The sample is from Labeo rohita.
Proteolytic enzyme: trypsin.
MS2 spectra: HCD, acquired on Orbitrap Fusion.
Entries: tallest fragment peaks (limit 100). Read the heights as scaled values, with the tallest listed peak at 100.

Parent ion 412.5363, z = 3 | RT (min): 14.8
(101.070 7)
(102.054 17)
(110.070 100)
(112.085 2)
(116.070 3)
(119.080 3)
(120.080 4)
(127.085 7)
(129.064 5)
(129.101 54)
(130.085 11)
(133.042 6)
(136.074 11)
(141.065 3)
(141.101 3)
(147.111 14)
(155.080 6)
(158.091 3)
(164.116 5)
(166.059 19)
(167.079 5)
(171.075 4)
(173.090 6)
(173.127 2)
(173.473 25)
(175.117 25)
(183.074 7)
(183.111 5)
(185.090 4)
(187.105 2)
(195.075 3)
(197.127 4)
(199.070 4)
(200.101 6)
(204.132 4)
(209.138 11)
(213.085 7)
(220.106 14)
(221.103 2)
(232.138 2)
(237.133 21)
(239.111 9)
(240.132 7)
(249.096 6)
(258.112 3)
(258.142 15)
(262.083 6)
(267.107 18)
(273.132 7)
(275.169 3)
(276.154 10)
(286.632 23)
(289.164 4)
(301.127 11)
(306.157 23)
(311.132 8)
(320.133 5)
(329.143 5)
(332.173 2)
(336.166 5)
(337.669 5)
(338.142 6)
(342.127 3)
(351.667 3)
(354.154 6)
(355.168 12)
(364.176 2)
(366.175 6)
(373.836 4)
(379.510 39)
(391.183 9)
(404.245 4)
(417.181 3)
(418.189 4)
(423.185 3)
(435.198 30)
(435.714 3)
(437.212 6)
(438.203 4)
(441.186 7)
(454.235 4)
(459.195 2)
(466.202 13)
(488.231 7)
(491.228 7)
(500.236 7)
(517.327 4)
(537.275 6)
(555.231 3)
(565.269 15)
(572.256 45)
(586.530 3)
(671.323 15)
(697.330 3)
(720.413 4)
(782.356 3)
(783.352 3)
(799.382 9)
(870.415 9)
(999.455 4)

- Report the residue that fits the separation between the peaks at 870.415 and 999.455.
  The difference is 129.040, which corresponds to glutamate (E), residue mass 129.043.

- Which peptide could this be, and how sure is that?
  VHEAQVHEMR
Estimated confidence: 99%

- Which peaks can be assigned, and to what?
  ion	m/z
imm Q	101.070
imm E	102.054
imm H	110.070
imm R-NH3	112.085
y1-NH3	158.091
y1	175.117
a2	209.138
b2	237.133
y4++	286.632
y2	306.157
internal EAQ-H2O	311.132
internal HEA-H2O	320.133
internal EAQ	329.143
y5++	336.166
internal HEA	338.142
b3	366.175
y9+++	379.510
y3	435.198
y7++	435.714
b4	437.212
internal HEAQ	466.202
y8-H2O++	491.228
y8++	500.236
a5	537.275
y4-NH3	555.231
b5	565.269
y4	572.256
y5	671.323
y6-NH3	782.356
y6	799.382
y7	870.415
y8	999.455